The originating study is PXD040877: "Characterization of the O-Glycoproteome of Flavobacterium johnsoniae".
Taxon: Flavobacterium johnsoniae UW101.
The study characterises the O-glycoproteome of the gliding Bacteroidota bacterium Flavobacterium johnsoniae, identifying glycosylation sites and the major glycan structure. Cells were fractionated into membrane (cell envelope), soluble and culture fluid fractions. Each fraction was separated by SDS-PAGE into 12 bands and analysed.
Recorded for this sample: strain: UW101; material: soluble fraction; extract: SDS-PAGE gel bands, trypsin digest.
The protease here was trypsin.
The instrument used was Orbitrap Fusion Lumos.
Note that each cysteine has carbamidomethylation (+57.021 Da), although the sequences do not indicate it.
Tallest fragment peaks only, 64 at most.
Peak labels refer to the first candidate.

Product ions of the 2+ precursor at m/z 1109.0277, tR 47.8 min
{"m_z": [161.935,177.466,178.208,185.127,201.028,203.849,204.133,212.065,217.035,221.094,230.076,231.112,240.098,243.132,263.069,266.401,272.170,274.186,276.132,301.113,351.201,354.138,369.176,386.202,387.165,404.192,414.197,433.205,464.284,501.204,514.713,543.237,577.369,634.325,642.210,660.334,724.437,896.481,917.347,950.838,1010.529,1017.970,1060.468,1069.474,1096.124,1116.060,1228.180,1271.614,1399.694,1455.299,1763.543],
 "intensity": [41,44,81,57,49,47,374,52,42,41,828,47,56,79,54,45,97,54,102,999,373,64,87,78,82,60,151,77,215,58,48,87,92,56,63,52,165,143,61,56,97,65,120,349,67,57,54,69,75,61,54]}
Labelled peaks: [(204.13, "y2"), (351.20, "y3"), (464.28, "y4"), (577.37, "y5"), (724.44, "y6"), (896.48, "y8"), (1010.53, "y9"), (1399.69, "y12"), (230.08, "b2"), (301.11, "b3"), (414.20, "b4"), (543.24, "b5"), (1060.47, "b9"), (212.07, "b2-H2O"), (386.20, "a4"), (185.13, "int(AI)"), (243.13, "int(IE)"), (276.13, "int(FQ)"), (404.19, "int(FQQ)"), (433.21, "int(GDFL)")]
Candidate: DNAIEFQQNFNGDFLLFGK
Conf.: 99%
Modified residues: none; Formula: C102H145N25O31; Calculated monoisotopic mass: 2216.0538 Da; Error: -5.9 ppm; Share of listed intensity explained: 67%; Bonds covered: 13 of 18; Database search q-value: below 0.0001; Precursor neutral mass: 2216.041 Da; Residues whose order the peaks leave open: D1-N2, F6-Q7, Q8-N9, G12-D13, G18-K19